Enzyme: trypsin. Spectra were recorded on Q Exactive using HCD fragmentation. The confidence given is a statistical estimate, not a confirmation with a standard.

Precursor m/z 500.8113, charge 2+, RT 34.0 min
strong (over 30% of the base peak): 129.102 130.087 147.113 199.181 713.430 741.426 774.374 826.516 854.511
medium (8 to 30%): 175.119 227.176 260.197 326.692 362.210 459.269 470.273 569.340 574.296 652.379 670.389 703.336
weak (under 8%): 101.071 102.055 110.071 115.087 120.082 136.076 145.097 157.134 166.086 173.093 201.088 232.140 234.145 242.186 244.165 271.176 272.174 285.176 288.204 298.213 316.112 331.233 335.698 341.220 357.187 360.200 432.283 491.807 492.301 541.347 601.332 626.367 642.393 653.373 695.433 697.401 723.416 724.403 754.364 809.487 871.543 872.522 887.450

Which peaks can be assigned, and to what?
{"y(1)": 147.113, "y(2)": 260.197, "y(3)": 331.233, "y(4)": 432.283, "b(3)": 357.187, "b(4)": 470.273, "b(5)": 569.340, "b(5)++": 285.176, "b(6)": 670.389, "b(6)++": 335.698, "b(7)": 741.426, "b(8)": 854.511, "y(1)-H2O": 129.102, "y(1)-NH3": 130.087, "y(2)-H2O": 242.186, "b(6)-H2O": 652.379, "b(6)-H2O++": 326.692, "b(7)-H2O": 723.416, "b(7)-NH3": 724.403, "b(7)-H2O++": 362.210, "a(5)": 541.347, "a(6)": 642.393, "a(7)": 713.430, "a(8)": 826.516, "p-H2O++": 491.807, "p-NH3++": 492.301, "internal-TA-CO": 145.097, "internal-TA": 173.093, "internal-AE": 201.088, "imm E": 102.055}

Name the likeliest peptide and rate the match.
RAELVTALK - firm
Probably co-isolated: LIAEDVQGR (2+), giving y(1) 175.119, b(2) 227.176, y(2) 232.140, b(3) 298.213, y(3) 360.200, y(4) 459.269, y(5) 574.296, y(6) 703.336, y(7) 774.374